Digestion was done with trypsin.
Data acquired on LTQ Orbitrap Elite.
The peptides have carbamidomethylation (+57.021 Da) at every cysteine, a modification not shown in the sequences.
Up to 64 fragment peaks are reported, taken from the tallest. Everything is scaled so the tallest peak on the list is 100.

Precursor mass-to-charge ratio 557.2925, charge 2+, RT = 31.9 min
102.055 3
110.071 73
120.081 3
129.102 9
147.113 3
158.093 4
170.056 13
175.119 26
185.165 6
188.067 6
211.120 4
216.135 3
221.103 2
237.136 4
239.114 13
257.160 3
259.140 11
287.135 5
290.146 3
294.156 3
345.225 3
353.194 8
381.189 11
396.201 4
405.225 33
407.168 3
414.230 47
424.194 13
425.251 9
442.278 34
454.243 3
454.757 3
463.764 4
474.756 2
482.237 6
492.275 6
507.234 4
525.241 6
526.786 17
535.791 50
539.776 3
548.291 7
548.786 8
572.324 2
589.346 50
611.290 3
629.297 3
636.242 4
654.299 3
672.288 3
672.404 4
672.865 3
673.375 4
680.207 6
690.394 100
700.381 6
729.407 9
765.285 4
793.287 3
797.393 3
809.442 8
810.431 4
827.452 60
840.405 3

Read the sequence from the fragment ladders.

The 2+ precursor at m/z 557.2925 corresponds to a neutral mass of 1112.570 Da.

Reading the y ions from the C-terminus, with water plus a proton (19.018) as the start:
y1 175.119: +156.101 = R
y3 345.225: +170.106 = a gap that fits A + V, or G + L/I (order open)
y4 442.278: +97.053 = P
y5 589.346: +147.068 = F
y6 690.394: +101.048 = T
y7 827.452: +137.058 = H
What remains between the final y ion and the whole peptide (MH+)? 286.13 = an unassigned stretch

b ladder, starting at 1.007 for a proton, read from the N-terminus:
b 188.067: +187.060 = an unassigned stretch
b 287.135: +99.068 = V
b 424.194: +137.059 = H
b 525.241: +101.047 = T
b 840.405: +315.164 = an unassigned stretch
Last b ion to whole peptide (MH+, less water): 255.16 = a gap that fits R + V (order open)

Given the precursor mass, the b ion at 840.405 and the y ion at 345.225 break bonds that are 71.04 apart: A
Given the precursor mass, the b ion at 840.405 and the y ion at 175.119 break bonds that are 99.06 apart: V

From these steps alone: <187.060>VHTFPAVR.

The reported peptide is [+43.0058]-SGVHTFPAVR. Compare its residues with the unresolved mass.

187.060: [+43.0058]-SG, 187.059 by calculation
Peptide mass: 1112.573 Da (calculated).

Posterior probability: 90%
Fragment ions: 690.39 y6+, 110.07 immonium H, 827.45 y7+, 589.35 y5+, 414.23 y7++, 442.28 y4+, 405.23 y7-H2O++, 175.12 y1+, 239.11 int(HT), 170.06 b2-H2O+, 424.19 b4+, 259.14 a3+, 425.25 y4-NH3+, 548.79 precursor-NH3++, 809.44 y7-H2O+, 548.29 precursor-H2O++, 525.24 b5+, 492.28 y9++, 188.07 b2+, 287.14 b3+, 396.20 a4+, 463.76 y8++, 211.12 int(HT-CO), 237.14 int(VH), 158.09 y1-NH3+, 810.43 y7-NH3+, 507.23 b5-H2O+, 257.16 y2-NH3+, 294.16 int(GVH), 840.41 b8+, 120.08 immonium F, 454.76 y8-H2O++, 654.30 b6-H2O+, 345.23 y3+, 572.32 y5-NH3+, 221.10 int(HT-H2O)